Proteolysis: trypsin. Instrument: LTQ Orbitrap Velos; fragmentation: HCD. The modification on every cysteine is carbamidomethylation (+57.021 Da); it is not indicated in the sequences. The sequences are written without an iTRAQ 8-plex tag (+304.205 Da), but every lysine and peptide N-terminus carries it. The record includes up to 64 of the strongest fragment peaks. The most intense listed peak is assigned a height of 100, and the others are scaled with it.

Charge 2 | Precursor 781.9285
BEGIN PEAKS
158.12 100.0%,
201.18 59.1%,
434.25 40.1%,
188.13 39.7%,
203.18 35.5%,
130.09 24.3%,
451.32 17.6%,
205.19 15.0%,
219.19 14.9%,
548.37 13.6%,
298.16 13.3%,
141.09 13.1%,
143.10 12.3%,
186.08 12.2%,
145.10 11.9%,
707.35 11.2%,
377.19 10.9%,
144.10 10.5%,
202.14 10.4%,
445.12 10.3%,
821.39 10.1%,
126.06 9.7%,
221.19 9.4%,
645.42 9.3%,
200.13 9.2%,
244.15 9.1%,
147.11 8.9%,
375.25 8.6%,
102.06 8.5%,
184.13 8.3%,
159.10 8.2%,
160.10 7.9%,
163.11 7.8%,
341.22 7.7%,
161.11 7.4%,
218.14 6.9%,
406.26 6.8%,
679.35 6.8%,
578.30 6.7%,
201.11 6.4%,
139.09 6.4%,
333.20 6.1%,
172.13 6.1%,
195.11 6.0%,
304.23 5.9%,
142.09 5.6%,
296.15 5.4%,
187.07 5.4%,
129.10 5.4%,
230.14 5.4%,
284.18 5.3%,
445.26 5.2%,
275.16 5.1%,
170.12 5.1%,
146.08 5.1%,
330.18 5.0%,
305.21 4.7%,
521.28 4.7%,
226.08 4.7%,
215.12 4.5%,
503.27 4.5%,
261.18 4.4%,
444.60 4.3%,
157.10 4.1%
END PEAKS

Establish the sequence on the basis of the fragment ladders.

The neutral mass is 1561.842 Da for the 2+ precursor at m/z 781.9285.

Take water plus a proton (19.018) as the start and read the y series from the C-terminus:
y1 451.32: +432.30 = K(+304.21)
y2 548.37: +97.05 = P
y3 645.42: +97.05 = P
Final y -> MH+: 917.43 = an unread stretch

From the N-terminus, the b series, with one proton (1.007) as its origin:
b1 434.25: +433.24 = E with the terminal +304.21
b2 521.28: +87.03 = S
b3 578.30: +57.02 = G
b4 707.35: +129.05 = E
b5 821.39: +114.04 = N

Joining the ladders at b 821.39 and y 645.42: 97.05 = P

Peptide matched to the spectrum: ESGENPPPK, computed mass 1561.856 Da.

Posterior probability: 0.90
Ions assigned:
102.06,E immonium
305.21,cleaved tag
406.26,a1
434.25,b1
451.32,y1
503.27,b2-H2O
521.28,b2
548.37,y2
578.30,b3
645.42,y3
679.35,a4
707.35,b4
821.39,b5